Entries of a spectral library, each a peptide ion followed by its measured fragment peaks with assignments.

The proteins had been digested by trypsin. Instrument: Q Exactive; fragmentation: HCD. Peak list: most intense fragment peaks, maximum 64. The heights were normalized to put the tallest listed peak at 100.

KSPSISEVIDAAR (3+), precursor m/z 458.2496
120.0809 (Intensität 15) | 129.1024 (Intensität 10) | 133.0860 (Intensität 23) |
136.0757 (Intensität 7) | 147.1010 (Intensität 6) | 147.1127 (Intensität 5) |
157.1338 (Intensität 6) | 166.0861 (Intensität 5) | 173.1285 (Intensität 4) internal-SI-CO |
175.1190 (Intensität 17) y1 | 177.1122 (Intensität 6) | 183.1492 (Intensität 5) |
185.1650 (Intensität 14) | 191.1276 (Intensität 3) | 199.0711 (Intensität 6) internal-SE-H2O |
200.1211 (Intensität 2) | 201.1234 (Intensität 6) internal-SI | 217.0821 (Intensität 8) internal-SE |
229.1168 (Intensität 3) internal-EV | 246.1560 (Intensität 12) y2 | 273.1557 (Intensität 8) y5^2 |
280.1652 (Intensität 3) internal-PSI-H2O | 292.2011 (Intensität 2) | 298.1760 (Intensität 8) internal-PSI |
300.1594 (Intensität 2) | 316.1502 (Intensität 2) internal-SEV | 317.1927 (Intensität 51) y3 |
355.1959 (Intensität 2) | 356.1870 (Intensität 3) b7-H2O^2 | 367.1969 (Intensität 3) |
382.2076 (Intensität 2) b4-H2O | 385.2083 (Intensität 7) internal-SPSI | 400.2180 (Intensität 5) b4 |
415.1924 (Intensität 2) y4-NH3 | 432.2199 (Intensität 100) y4 | 485.2531 (Intensität 2) |
488.2264 (Intensität 6) | 495.2927 (Intensität 6) b5-H2O | 496.2307 (Intensität 2) |
505.2777 (Intensität 2) | 513.3005 (Intensität 8) b5 | 514.2469 (Intensität 9) internal-PSISE |
535.9420 (Intensität 2) | 545.3041 (Intensität 86) y5 | 572.2656 (Intensität 2) |
582.3199 (Intensität 12) b6-H2O | 583.3926 (Intensität 5) | 591.3337 (Intensität 3) |
595.3093 (Intensität 2) | 600.3333 (Intensität 3) b6 | 614.3148 (Intensität 2) y12-NH3^2 |
614.8024 (Intensität 6) | 644.3735 (Intensität 27) y6 | 701.3925 (Intensität 9) |
711.3653 (Intensität 10) b7-H2O | 729.3780 (Intensität 45) b7 | 730.0287 (Intensität 2) |
731.3890 (Intensität 4) | 733.3981 (Intensität 19) | 773.4115 (Intensität 7) y7 |
800.4499 (Intensität 5) a8 | 810.4387 (Intensität 7) b8-H2O | 828.4459 (Intensität 24) b8 |
860.4496 (Intensität 6) y8
Confidence: very likely

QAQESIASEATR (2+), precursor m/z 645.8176
129.0663 (Intensität 1) | 136.0770 (Intensität 1) | 154.0984 (Intensität 4) |
155.0815 (Intensität 7) | 172.1087 (Intensität 10) a2 | 175.1194 (Intensität 8) y1 |
182.0931 (Intensität 15) b2-H2O | 183.0769 (Intensität 6) b2-NH3 | 200.1037 (Intensität 11) b2 |
218.5482 (Intensität 1) | 240.0984 (Intensität 2) internal-QE-H2O | 241.0821 (Intensität 9) |
258.1091 (Intensität 10) internal-QE | 276.1676 (Intensität 3) y2 | 283.1415 (Intensität 1) |
310.1057 (Intensität 2) | 310.1520 (Intensität 8) b3-H2O | 311.1357 (Intensität 39) b3-NH3 |
327.1324 (Intensität 2) internal-QES-H2O | 328.1617 (Intensität 8) b3 | 330.1771 (Intensität 2) y3-NH3 |
345.1423 (Intensität 2) internal-QES | 347.2050 (Intensität 11) y3 | 439.1945 (Intensität 8) b4-H2O |
440.1783 (Intensität 12) b4-NH3 | 476.2487 (Intensität 9) y4 | 491.1917 (Intensität 3) |
492.1744 (Intensität 3) | 509.2020 (Intensität 11) | 526.2283 (Intensität 2) b5-H2O |
527.2119 (Intensität 7) b5-NH3 | 537.2676 (Intensität 14) y10-H2O^2 | 563.2802 (Intensität 31) y5 |
616.3088 (Intensität 2) y6-H2O | 622.2834 (Intensität 7) | 625.3240 (Intensität 3) |
627.8074 (Intensität 6) | 628.3063 (Intensität 6) | 634.3172 (Intensität 95) y6 |
636.8151 (Intensität 100) precursor-H2O^2 | 639.3096 (Intensität 3) b6-H2O | 710.3461 (Intensität 2) b7-H2O |
747.4004 (Intensität 36) y7 | 825.2768 (Intensität 2) | 834.4341 (Intensität 68) y8 |
945.4705 (Intensität 3) y9-H2O | 946.4612 (Intensität 2) | 963.4770 (Intensität 51) y9 |
1074.5103 (Intensität 10) y10-NH3 | 1091.5358 (Intensität 43) y10 | 1162.5721 (Intensität 8) y11
Confidence: near certain

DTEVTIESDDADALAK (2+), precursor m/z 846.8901
129.1023 (Intensität 9) y1-H2O | 130.0865 (Intensität 8) y1-NH3 | 147.1127 (Intensität 20) y1 |
187.1445 (Intensität 6) internal-TI-CO | 189.0868 (Intensität 6) a2 | 199.0716 (Intensität 35) b2-H2O |
199.1806 (Intensität 15) | 201.1234 (Intensität 8) y2-NH3 | 215.1384 (Intensität 5) internal-TI |
217.0825 (Intensität 9) b2 | 218.1497 (Intensität 26) y2 | 227.1737 (Intensität 6) |
245.0756 (Intensität 8) | 254.1485 (Intensität 5) | 279.1340 (Intensität 16) |
300.1204 (Intensität 5) | 312.1569 (Intensität 12) | 328.1137 (Intensität 66) b3-H2O |
331.2328 (Intensität 7) y3 | 346.1243 (Intensität 61) b3 | 387.1389 (Intensität 5) |
402.2715 (Intensität 18) y4 | 413.1281 (Intensität 26) | 416.1576 (Intensität 14) |
417.2033 (Intensität 5) | 427.1839 (Intensität 6) b4-H2O | 429.1616 (Intensität 5) |
445.1944 (Intensität 18) b4 | 484.2008 (Intensität 5) | 510.2206 (Intensität 6) |
511.3242 (Intensität 35) | 513.2032 (Intensität 7) | 517.2995 (Intensität 9) y5 |
528.2294 (Intensität 32) b5-H2O | 546.2397 (Intensität 18) b5 | 560.2795 (Intensität 7) |
575.3253 (Intensität 17) | 576.3257 (Intensität 28) | 577.3267 (Intensität 29) |
582.2212 (Intensität 15) | 588.3384 (Intensität 9) y6 | 600.2345 (Intensität 5) |
641.3131 (Intensität 7) b6-H2O | 703.3568 (Intensität 9) y7 | 813.8916 (Intensität 27) |
818.3810 (Intensität 18) y8 | 822.4101 (Intensität 8) | 836.3669 (Intensität 8) |
905.4257 (Intensität 56) y9 | 928.4860 (Intensität 8) | 993.4718 (Intensität 17) |
1007.4889 (Intensität 7) | 1016.4462 (Intensität 19) y10-H2O | 1034.4653 (Intensität 97) y10 |
1064.4999 (Intensität 17) | 1094.5242 (Intensität 8) | 1114.4453 (Intensität 41) |
1116.4613 (Intensität 43) | 1147.5477 (Intensität 52) y11 | 1165.5475 (Intensität 7) |
1178.5784 (Intensität 7) | 1248.5933 (Intensität 100) y12 | 1347.6681 (Intensität 7) y13 |
1360.5387 (Intensität 9)
Confidence: near certain

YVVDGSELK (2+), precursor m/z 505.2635
101.9336 (Intensität 2) | 116.0704 (Intensität 2) | 117.4449 (Intensität 3) |
119.0491 (Intensität 3) | 129.1025 (Intensität 12) y1-H2O | 130.0861 (Intensität 5) y1-NH3 |
133.1752 (Intensität 2) | 135.9533 (Intensität 3) | 136.0757 (Intensität 100) Imm-Y |
147.1127 (Intensität 10) y1 | 159.0914 (Intensität 3) | 175.1185 (Intensität 5) |
185.1641 (Intensität 3) | 188.8717 (Intensität 3) | 205.7130 (Intensität 2) |
218.5905 (Intensität 23) | 218.6034 (Intensität 11) | 235.1438 (Intensität 77) a2 |
256.0930 (Intensität 3) internal-GSE-H2O | 260.1966 (Intensität 13) y2 | 263.1386 (Intensität 16) b2 |
272.1237 (Intensität 4) internal-VDG | 274.1029 (Intensität 4) internal-GSE | 292.3797 (Intensität 3) |
334.6405 (Intensität 2) | 371.1205 (Intensität 4) | 371.2293 (Intensität 3) y3-H2O |
389.1273 (Intensität 3) internal-DGSE | 470.1883 (Intensität 3) | 485.5070 (Intensität 3) |
488.2010 (Intensität 4) | 499.2617 (Intensität 3) | 533.2922 (Intensität 18) y5 |
648.3195 (Intensität 18) y6 | 728.9874 (Intensität 3) | 747.3871 (Intensität 41) y7 |
747.4615 (Intensität 3) | 757.7800 (Intensität 3) | 794.6373 (Intensität 2) |
846.4543 (Intensität 7) y8 | 899.9255 (Intensität 3)
Confidence: near certain

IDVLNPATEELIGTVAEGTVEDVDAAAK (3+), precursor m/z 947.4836
129.1020 (Intensität 7) y1-H2O | 147.1124 (Intensität 17) y1 | 218.1495 (Intensität 18) y2 |
226.1797 (Intensität 7) | 228.1344 (Intensität 14) internal-LN | 229.1185 (Intensität 24) b2 |
240.1331 (Intensität 7) | 289.1865 (Intensität 14) y3 | 328.1858 (Intensität 59) b3 |
350.2166 (Intensität 13) | 360.2234 (Intensität 28) y4 | 441.2701 (Intensität 14) b4 |
442.2267 (Intensität 24) internal-DVLN | 475.2479 (Intensität 19) y5 | 528.2304 (Intensität 18) internal-PATEE |
538.2858 (Intensität 16) b5-NH3 | 555.3146 (Intensität 54) b5 | 574.3221 (Intensität 16) y6 |
641.3124 (Intensität 27) internal-PATEEL | 654.8561 (Intensität 13) | 689.3499 (Intensität 32) y7 |
706.3732 (Intensität 8) b7-NH3 | 732.4228 (Intensität 7) | 736.3864 (Intensität 7) |
754.3986 (Intensität 24) | 755.3682 (Intensität 17) | 774.4163 (Intensität 14) |
795.0687 (Intensität 17) | 795.4062 (Intensität 30) | 800.3864 (Intensität 7) y8-H2O |
818.3879 (Intensität 83) y8 | 847.4427 (Intensität 18) | 865.7924 (Intensität 16) |
866.1283 (Intensität 40) | 868.4471 (Intensität 18) | 869.4882 (Intensität 24) |
870.4800 (Intensität 7) | 894.4478 (Intensität 28) | 896.4566 (Intensität 7) |
917.4543 (Intensität 42) y9 | 968.5157 (Intensität 14) | 975.0084 (Intensität 7) |
993.5202 (Intensität 19) | 1018.4995 (Intensität 34) y10 | 1057.5160 (Intensität 14) y11-H2O |
1064.5327 (Intensität 13) b10-H2O | 1075.5251 (Intensität 100) y11 | 1082.5380 (Intensität 39) b10 |
1124.5742 (Intensität 13) | 1126.5521 (Intensität 27) | 1170.6434 (Intensität 7) |
1178.5875 (Intensität 15) b11-NH3 | 1186.5609 (Intensität 21) y12-H2O | 1192.5906 (Intensität 7) |
1193.5942 (Intensität 13) | 1195.6185 (Intensität 33) b11 | 1197.6053 (Intensität 15) |
1204.5712 (Intensität 49) y12 | 1257.5996 (Intensität 23) y13-H2O | 1275.6013 (Intensität 73) y13 |
1308.7064 (Intensität 12) b12 | 1374.6624 (Intensität 13) y14 | 1448.7395 (Intensität 16) |
1514.7346 (Intensität 14) y16-H2O
Confidence: near certain

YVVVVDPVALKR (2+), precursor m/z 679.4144
110.0717 (Intensität 13) | 129.1026 (Intensität 10) | 130.0653 (Intensität 7) |
130.5571 (Intensität 6) | 136.0759 (Intensität 43) Imm-Y | 141.0762 (Intensität 6) |
155.8771 (Intensität 8) | 159.7619 (Intensität 6) | 167.7000 (Intensität 7) |
171.1492 (Intensität 26) internal-VV-CO | 175.1192 (Intensität 16) y1 | 199.1442 (Intensität 18) internal-VV |
199.1814 (Intensität 7) | 209.7288 (Intensität 7) | 212.1339 (Intensität 7) |
217.2727 (Intensität 7) | 235.1439 (Intensität 66) a2 | 250.7932 (Intensität 7) |
263.1389 (Intensität 82) b2 | 301.4322 (Intensität 9) | 301.4492 (Intensität 14) |
342.2316 (Intensität 8) y6^2 | 362.2082 (Intensität 43) b3 | 433.2797 (Intensität 9) |
559.6008 (Intensität 7) | 683.4568 (Intensität 100) y6 | 719.7540 (Intensität 8) |
719.8184 (Intensität 8) | 798.4838 (Intensität 22) y7 | 897.5498 (Intensität 43) y8 |
996.6160 (Intensität 31) y9 | 1095.6923 (Intensität 22) y10
Confidence: near certain